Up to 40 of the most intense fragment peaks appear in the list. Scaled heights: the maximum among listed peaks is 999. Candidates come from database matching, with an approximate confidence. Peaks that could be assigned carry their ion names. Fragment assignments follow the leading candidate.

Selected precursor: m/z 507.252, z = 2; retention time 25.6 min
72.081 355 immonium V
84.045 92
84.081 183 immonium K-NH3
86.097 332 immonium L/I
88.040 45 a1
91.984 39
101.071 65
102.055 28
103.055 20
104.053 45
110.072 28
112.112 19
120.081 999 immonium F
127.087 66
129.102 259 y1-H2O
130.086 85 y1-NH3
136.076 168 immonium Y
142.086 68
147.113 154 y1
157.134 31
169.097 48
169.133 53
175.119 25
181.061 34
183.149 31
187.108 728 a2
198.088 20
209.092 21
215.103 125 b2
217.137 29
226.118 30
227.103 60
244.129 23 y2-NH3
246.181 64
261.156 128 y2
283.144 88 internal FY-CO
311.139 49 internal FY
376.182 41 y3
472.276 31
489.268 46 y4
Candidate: DVFYLDNK
Probability correct: 0.99
Not ruled out: none found
Modified residues: none
Monoisotopic mass: 1012.4866 Da
Share of listed intensity explained: 80%
Backbone bonds with an ion: 5 of 7
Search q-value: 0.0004
Precursor neutral mass: 1012.489 Da
Stretches of unproven order: D1-V2, F3-Y4

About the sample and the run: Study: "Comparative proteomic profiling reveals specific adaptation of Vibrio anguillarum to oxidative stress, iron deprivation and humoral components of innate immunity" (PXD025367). Conditions of this sample: organism: Vibrio anguillarum. The digestion used trypsin. The instrument was Q Exactive, and the fragmentation method was HCD.